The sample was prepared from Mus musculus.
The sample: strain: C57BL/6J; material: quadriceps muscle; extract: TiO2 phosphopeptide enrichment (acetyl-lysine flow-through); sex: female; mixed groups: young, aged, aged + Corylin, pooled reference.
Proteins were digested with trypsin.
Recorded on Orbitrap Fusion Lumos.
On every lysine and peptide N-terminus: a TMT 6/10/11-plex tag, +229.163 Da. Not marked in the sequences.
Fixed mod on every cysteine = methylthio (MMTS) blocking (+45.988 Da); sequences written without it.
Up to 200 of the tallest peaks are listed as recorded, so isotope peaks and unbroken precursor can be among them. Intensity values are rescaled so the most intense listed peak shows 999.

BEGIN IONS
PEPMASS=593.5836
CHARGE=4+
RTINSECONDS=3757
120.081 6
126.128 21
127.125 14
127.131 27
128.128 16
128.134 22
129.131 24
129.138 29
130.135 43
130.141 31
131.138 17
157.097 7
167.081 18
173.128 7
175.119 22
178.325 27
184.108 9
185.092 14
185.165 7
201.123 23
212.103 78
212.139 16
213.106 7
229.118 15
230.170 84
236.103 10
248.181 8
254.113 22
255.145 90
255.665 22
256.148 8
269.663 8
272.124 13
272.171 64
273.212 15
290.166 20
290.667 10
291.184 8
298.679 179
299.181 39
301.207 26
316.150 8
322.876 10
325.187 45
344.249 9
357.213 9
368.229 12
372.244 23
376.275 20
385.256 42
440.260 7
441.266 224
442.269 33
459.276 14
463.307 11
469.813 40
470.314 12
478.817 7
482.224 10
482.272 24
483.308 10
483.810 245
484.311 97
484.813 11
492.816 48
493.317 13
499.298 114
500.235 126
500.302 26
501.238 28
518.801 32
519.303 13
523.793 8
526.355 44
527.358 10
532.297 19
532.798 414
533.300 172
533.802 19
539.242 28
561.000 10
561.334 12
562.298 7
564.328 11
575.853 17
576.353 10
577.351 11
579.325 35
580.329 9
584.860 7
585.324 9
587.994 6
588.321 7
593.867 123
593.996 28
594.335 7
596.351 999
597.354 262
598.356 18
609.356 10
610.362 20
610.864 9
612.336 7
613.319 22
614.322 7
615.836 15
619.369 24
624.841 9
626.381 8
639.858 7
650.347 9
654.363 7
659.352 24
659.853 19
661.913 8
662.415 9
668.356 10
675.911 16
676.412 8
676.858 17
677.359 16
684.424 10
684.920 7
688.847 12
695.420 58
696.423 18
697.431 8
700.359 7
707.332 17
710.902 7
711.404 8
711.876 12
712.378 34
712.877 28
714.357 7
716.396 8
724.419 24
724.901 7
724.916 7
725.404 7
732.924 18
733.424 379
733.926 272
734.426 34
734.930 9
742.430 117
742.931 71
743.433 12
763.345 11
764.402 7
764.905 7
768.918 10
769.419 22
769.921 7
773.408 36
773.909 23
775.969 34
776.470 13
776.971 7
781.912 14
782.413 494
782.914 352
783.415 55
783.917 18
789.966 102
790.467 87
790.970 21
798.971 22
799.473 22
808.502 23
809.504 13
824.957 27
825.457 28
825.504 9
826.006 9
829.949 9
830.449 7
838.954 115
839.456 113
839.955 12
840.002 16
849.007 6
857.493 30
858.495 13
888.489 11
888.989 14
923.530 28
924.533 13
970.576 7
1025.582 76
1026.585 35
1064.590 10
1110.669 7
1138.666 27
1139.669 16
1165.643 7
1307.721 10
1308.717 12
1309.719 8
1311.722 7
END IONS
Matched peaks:
| m/z | ion |
|---|---|
| 596.351 | y5 |
| 782.413 | b11 2+ |
| 532.798 | b6 2+ |
| 733.424 | b11-H3PO4 2+ |
| 782.914 | b11 2+ M+1 |
| 733.926 | b11-H3PO4 2+ M+1 |
| 597.354 | y5 M+1 |
| 483.810 | b6-H3PO4 2+ |
| 441.266 | b3-H3PO4 |
| 298.679 | y5 2+ |
| 533.300 | b6 2+ M+1 |
| 500.235 | internal-PSSLD |
| 838.954 | b12 2+ |
| 499.298 | y4 |
| 839.456 | b12 2+ M+1 |
| 789.966 | b12-H3PO4 2+ |
| 484.311 | b6-H3PO4 2+ M+1 |
| 255.145 | y2-NH3 |
| 790.467 | b12-H3PO4 2+ M+1 |
| 230.170 | tag ion |
| 212.103 | internal-PN |
| 272.171 | y2 |
| 695.420 | y6 |
| 783.415 | b11 2+ M+2 |
| 325.187 | internal-PNL |
| 526.355 | internal-PAK |
| 130.135 | tag reporter |
| 385.256 | y3 |
| 299.181 | y5 2+ M+1 |
| 773.408 | b11-H2O 2+ |
| 579.325 | y5-NH3 |
| 734.426 | b11-H3PO4 2+ M+2 |
| 442.269 | b3-H3PO4 M+1 |
| 130.141 | tag reporter |
| 129.138 | tag reporter |
| 501.238 | internal-PSSLD M+1 |
| 539.242 | b3 |
| 923.530 | y8 |
| 127.131 | tag reporter |
| 301.207 | b1 |
| 500.302 | y4 M+1 |
| 619.369 | b9-H3PO4 2+ |
| 129.131 | tag reporter |
| 659.352 | b9-H2O 2+ |
| 482.272 | y4-NH3 |
| 808.502 | y7 |
| 773.909 | b11-H2O 2+ M+1 |
| 372.244 | b2 |
| 201.123 | internal-SL |
| 613.319 | internal-PSSLDL |
| 175.119 | y1 |
| 128.134 | tag reporter |
| 254.113 | internal-PSS-H2O |
| 126.128 | tag reporter |
| 790.970 | b12-H3PO4 2+ M+2 |
| 290.166 | y5-NH3 2+ |
| 533.802 | b6 2+ M+2 |
| 659.853 | b9-H2O 2+ M+1 |
| 783.917 | b11 2+ M+3 |
| 167.081 | internal-PS-H2O |
| 598.356 | y5 M+2 |
| 696.423 | y6 M+1 |
| 575.853 | b8-H3PO4 2+ |
| 131.138 | tag reporter |
| 707.332 | b5 |
| 128.128 | tag reporter |
| 675.911 | b10-H3PO4 2+ |
| 273.212 | a1 |
| 615.836 | b8-H2O 2+ |
| 229.118 | internal-LD |
| 127.125 | tag reporter |
| 185.092 | internal-PS |
| 888.989 | b13 2+ M+1 |
| 809.504 | y7 M+1 |
| 924.533 | y8 M+1 |
| 272.124 | internal-PSS |
| 368.229 | y3-NH3 |
| 839.955 | b12 2+ M+2 |
| 1308.717 | y12 M+1 |
| 484.813 | b6-H3PO4 2+ M+2 |
| 888.489 | b13 2+ |
| 527.358 | internal-PAK M+1 |
| 576.353 | b8-H3PO4 2+ M+1 |
| 1307.721 | y12 |
| 290.667 | y5-NH3 2+ M+1 |
| 668.356 | b9 2+ |
| 609.356 | b5-H3PO4 |
| 1064.590 | b6 |
| 624.841 | b8 2+ |
| 344.249 | a2 |
| 184.108 | internal-PN-CO |
| 580.329 | y5-NH3 M+1 |
| 734.930 | b11-H3PO4 2+ M+3 |
| 829.949 | b12-H2O 2+ |
| 316.150 | internal-SLD |
| 523.793 | b6-H2O 2+ |
| 697.431 | y6 M+2 |
| 676.412 | b10-H3PO4 2+ M+1 |
| 256.148 | y2-NH3 M+1 |
| 1309.719 | y12 M+2 |
| 614.322 | internal-PSSLDL M+1 |
| 724.901 | b10 2+ |
| 157.097 | internal-PS-CO |
| 725.404 | b10 2+ M+1 |
| 213.106 | internal-PN M+1 |
| 173.128 | internal-SL-CO |
| 830.449 | b12-H2O 2+ M+1 |
| 654.363 | y12 2+ |
Candidates, best first:
* AAS(ph)PAKPSSLDLVPNLPR | almost certain
PTMs: phosphorylation on S3
Formula: C97[13C]8H178N25[15N]2O32P
Calculated mass: 2370.3078 Da
Source protein: Synaptopodin (Synpo, Q8CC35)
Residues: 831-848
Organism: Mus musculus
Observed mass: 2370.305 Da
Stretches of unproven order: P4-A5, P7-S8